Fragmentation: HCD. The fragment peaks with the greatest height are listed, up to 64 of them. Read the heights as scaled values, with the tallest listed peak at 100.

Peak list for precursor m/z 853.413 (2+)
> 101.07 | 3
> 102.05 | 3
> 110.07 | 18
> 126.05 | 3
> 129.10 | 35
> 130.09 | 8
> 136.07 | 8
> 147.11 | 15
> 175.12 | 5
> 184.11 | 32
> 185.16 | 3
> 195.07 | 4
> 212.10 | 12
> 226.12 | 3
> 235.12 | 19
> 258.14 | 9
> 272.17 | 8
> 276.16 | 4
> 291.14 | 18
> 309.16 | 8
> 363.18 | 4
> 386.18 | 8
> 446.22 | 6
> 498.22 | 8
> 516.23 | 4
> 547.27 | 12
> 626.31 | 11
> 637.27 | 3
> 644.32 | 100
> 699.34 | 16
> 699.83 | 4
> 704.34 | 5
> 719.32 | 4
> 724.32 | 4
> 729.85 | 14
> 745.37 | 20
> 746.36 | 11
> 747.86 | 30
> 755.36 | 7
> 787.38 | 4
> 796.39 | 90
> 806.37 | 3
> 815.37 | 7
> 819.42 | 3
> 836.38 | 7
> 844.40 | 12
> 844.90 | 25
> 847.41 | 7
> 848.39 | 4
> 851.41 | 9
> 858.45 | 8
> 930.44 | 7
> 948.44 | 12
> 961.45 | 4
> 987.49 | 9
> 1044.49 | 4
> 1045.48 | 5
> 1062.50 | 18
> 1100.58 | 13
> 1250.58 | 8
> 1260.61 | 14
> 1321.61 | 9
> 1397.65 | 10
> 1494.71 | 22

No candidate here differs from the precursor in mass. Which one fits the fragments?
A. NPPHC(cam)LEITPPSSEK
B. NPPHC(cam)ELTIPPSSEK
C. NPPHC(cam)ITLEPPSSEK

It is A, NPPHC(cam)LEITPPSSEK.

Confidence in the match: 99%
Interpreted peaks: 102.05 = immonium E, 110.07 = immonium H, 129.10 = y1-18, 130.09 = y1-17, 147.11 = y1, 184.11 = a2, 195.07 = b2-17, 212.10 = b2, 235.12 = int PH, 258.14 = y2-18, 276.16 = y2, 291.14 = b3-18, 309.16 = b3, 363.18 = y3, 446.22 = b4, 498.22 = int PPSSE, 547.27 = y5, 626.31 = y6-18, 637.27 = int PHC(cam)LE, 644.32 = y6, 699.34 = y12^2, 719.32 = b6, 745.37 = y7, 747.86 = y13^2, 787.38 = y14-18^2, 796.39 = y14^2, 844.40 = p-18^2, 844.90 = p-17^2, 858.45 = y8, 961.45 = b8, 987.49 = y9, 1044.49 = b9-18, 1045.48 = b9-17, 1062.50 = b9, 1100.58 = y10, 1260.61 = y11, 1397.65 = y12, 1494.71 = y13